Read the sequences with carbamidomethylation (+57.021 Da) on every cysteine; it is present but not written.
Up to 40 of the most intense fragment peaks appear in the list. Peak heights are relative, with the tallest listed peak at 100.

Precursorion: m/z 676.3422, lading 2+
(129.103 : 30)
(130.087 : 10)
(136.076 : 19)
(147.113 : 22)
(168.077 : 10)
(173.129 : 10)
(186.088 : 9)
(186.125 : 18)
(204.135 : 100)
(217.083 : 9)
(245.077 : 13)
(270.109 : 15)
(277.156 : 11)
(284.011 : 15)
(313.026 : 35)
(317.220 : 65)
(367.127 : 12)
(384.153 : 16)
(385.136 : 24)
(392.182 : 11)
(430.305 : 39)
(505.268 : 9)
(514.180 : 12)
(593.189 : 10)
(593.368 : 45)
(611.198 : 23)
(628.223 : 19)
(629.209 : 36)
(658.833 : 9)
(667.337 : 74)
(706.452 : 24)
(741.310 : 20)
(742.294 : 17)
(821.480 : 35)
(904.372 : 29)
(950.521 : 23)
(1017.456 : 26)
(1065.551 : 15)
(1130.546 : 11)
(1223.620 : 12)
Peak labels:
y1 +K: 147.113
y2 +G: 204.135
y3 +L: 317.220
y4 +L: 430.305
y5 +Y: 593.368
y6 +I: 706.452
y7 +D: 821.480
y8 +E: 950.521
y9 +D: 1065.551
y11 +GT: 1223.620
b2 +QG: 186.088
y1-H2O: 129.103
y1-NH3: 130.087
y2-H2O: 186.125
b2-H2O: 168.077
b3-NH3: 270.109
b4-H2O: 384.153
b4-NH3: 385.136
b5-NH3: 514.180
b6-H2O: 628.223
b6-NH3: 629.209
b7-H2O: 741.310
b7-NH3: 742.294
b8-H2O: 904.372
b9-H2O: 1017.456
b10-H2O: 1130.546
precursor-H2O^2+: 667.337
int. TD: 217.083
int. DE: 245.077
int. IY: 277.156
int. DIY: 392.182
int. DIYL: 505.268
imm Y: 136.076
Candidate: QGTDEDIYLLGK (confident)
PTMs: none
Theoretical neutral mass: 1350.6667 Da
Mass error: +2.3 ppm
Share of listed intensity explained: 88%
Source protein: Beta-galactoside alpha-2,6-sialyltransferase 1 (ST6GAL1, P15907)
Position in protein: 384-395
Observed mass: 1350.670 Da

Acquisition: This sample is of Homo sapiens origin. The data were collected using HCD fragmentation.